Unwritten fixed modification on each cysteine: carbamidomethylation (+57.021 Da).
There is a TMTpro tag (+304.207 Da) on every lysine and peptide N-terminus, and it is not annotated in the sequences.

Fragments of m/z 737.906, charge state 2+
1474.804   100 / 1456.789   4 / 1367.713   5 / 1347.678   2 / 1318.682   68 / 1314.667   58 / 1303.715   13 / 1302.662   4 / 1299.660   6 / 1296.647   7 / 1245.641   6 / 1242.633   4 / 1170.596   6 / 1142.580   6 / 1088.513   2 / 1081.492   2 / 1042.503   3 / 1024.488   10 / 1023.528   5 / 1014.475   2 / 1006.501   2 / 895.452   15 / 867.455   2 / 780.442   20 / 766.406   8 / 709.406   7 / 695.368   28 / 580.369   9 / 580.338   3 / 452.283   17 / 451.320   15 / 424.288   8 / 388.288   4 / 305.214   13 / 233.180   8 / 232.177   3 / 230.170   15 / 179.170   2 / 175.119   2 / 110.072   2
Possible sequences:
- FQDAEEK - 99%
PTMs: only the fixed ones
Molecular formula: C53[13C]14H105N11[15N]4O21
Monoisotopic mass: 1473.7961 Da
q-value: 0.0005
Measured neutral mass: 1473.797 Da
Order taken from the database: none
Marked peaks: 451.320 [y1]; 709.406 [y3]; 780.442 [y4]; 1023.528 [y6]; 452.283 [b1]; 580.338 [b2]; 695.368 [b3]; 766.406 [b4]; 895.452 [b5]; 1024.488 [b6]; 424.288 [a1]; 867.455 [a5]; 1474.804 [precursor]; 305.214 [tag ion]

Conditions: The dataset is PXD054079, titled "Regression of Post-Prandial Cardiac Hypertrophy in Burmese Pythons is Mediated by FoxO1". This sample is of Python bivittatus origin. Experimental condition: material: heart ventricle tissue; mixed: pooled feeding timepoints (TMT multiplex). For digestion, trypsin was used. The mass spectrometer used for acquisition was Q Exactive HF-X. Fragments with a clear isotope pattern were recalculated as singly charged ions.